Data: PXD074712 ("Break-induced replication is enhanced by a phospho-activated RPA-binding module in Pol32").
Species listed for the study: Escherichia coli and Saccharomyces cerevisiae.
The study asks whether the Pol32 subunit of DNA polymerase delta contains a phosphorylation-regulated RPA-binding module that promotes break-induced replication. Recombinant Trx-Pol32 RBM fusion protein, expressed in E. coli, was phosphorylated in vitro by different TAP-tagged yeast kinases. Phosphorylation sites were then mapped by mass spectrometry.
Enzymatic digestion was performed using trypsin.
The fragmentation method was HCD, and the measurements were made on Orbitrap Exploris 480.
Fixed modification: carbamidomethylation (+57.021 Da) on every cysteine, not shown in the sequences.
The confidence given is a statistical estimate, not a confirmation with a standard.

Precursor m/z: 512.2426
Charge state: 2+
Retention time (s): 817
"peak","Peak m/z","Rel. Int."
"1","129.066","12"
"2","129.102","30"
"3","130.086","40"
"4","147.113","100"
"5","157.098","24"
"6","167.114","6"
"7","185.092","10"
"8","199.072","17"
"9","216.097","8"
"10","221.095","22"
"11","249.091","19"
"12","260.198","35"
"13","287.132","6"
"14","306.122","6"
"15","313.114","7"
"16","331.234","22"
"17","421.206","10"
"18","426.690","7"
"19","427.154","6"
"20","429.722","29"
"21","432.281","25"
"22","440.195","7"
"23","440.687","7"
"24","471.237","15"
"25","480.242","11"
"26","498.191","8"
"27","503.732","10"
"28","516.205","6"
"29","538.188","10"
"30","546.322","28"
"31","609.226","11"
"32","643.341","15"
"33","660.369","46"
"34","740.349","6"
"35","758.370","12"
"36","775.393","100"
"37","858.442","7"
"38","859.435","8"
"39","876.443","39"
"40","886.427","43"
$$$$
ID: M[+15.9949]TDNNTALK [very strong, 99%]
Mods: oxidation on M1; Calculated monoisotopic mass: 1022.4703 Da; Precursor error: +0.4 ppm; Backbone bonds with an ion: 8 of 8; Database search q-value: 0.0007; Taxon: Escherichia coli; Neutral mass: 1022.471 Da; Residues whose order the peaks leave open: none
Fragment assignments: 147.113 is y1, 775.393 is y7, 660.369 is y6, 130.086 is y1-17, 876.443 is y8, 260.198 is y2, 129.102 is y1-18, 429.722 is y8-18^2, 546.322 is y5, 432.281 is y4, 331.234 is y3, 221.095 is a2, 249.091 is b2, 643.341 is y6-17, 758.370 is y7-17, 480.242 is prec-64^2, 185.092 is b2-64, 503.732 is prec-17^2, 216.097 is int. NT, 858.442 is y8-18